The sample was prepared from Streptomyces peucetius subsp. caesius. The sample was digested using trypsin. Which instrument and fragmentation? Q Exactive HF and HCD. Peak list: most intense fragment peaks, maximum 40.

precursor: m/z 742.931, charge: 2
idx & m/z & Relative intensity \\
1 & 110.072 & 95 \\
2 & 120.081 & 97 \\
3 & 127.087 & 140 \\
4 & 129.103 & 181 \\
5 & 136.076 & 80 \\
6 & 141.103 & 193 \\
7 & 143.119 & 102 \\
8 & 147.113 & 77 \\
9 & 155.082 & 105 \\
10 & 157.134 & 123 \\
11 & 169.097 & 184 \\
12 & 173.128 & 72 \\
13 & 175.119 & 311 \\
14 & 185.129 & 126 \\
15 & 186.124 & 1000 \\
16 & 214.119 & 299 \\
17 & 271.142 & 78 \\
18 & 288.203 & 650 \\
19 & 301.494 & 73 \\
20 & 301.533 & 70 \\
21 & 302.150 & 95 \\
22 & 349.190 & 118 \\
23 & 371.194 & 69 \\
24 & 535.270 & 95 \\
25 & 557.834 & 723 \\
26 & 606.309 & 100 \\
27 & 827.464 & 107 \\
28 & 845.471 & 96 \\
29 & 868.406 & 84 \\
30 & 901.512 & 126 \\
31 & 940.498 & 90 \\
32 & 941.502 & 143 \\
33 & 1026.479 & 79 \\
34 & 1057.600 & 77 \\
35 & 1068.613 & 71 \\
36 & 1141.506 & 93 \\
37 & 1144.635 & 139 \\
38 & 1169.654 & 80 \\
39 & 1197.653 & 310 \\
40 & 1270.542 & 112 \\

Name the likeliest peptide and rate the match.
ALADIRESIVELR
How sure: 99%

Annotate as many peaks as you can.
y9^2	557.83
y2	288.20
y1	175.12
b11	1197.65
b2	185.13
a2	157.13
y7-H2O	827.46
y7	845.47
a11	1169.65
b10	1068.61
b4	371.19
Probable co-eluting peptide: NVEDGTFDAWAMK (2+), giving y1 147.11, b2 214.12, y3 349.19, y4 535.27, y5 606.31, y7 868.41, y9 1026.48, y10 1141.51, y11 1270.54